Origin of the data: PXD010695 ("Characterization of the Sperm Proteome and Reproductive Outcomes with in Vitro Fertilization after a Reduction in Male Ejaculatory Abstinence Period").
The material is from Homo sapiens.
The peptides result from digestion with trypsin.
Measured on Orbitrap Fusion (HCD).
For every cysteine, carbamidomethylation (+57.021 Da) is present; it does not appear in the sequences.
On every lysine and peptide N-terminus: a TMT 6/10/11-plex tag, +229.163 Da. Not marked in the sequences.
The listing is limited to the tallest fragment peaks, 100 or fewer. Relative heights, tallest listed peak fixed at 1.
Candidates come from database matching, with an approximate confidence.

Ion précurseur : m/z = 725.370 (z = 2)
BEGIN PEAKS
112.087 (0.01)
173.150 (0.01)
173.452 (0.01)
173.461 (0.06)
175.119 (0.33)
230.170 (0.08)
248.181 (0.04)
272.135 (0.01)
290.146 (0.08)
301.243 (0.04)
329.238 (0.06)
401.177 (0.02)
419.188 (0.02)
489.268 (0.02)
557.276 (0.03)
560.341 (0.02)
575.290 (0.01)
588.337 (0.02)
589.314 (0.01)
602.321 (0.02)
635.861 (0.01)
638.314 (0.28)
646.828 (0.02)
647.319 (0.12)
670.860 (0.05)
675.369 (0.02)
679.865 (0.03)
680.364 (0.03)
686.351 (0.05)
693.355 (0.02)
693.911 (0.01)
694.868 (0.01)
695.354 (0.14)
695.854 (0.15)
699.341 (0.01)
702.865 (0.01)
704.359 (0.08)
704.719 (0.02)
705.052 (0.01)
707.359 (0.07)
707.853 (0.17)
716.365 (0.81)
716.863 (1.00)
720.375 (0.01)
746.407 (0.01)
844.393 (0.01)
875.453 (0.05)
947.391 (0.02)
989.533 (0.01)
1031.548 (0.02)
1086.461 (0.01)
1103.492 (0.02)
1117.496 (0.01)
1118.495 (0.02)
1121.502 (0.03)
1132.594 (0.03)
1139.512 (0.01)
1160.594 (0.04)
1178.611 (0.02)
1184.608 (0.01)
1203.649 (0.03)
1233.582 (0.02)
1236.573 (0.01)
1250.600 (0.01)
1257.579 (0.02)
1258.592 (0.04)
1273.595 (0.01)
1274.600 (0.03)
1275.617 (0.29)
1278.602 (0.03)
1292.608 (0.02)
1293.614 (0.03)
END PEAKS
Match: VCVSAEREN[Deamidated]R (very strong)
Monoisotopic mass: 1448.7245 Da | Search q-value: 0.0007 | Precursor neutral mass: 1448.725 Da | Stretches of unproven order: none
Peaks accounted for: 112.087 [immonium R-NH3], 175.119 [y1], 230.170 [tag ion], 272.135 [y2-H2O], 290.146 [y2], 301.243 [a1], 329.238 [b1], 401.177 [y3-H2O], 419.188 [y3], 489.268 [b2], 557.276 [y4-H2O], 560.341 [a3], 575.290 [y4], 588.337 [b3], 638.314 [b9^2], 675.369 [b4], 716.365 [prec-H2O^2], 716.863 [prec-H2O^2+i], 746.407 [b5], 844.393 [y7-H2O], 875.453 [b6], 1031.548 [b7], 1103.492 [y9-H2O], 1121.502 [y9], 1132.594 [a8], 1160.594 [b8], 1258.592 [b9-NH3], 1275.617 [b9]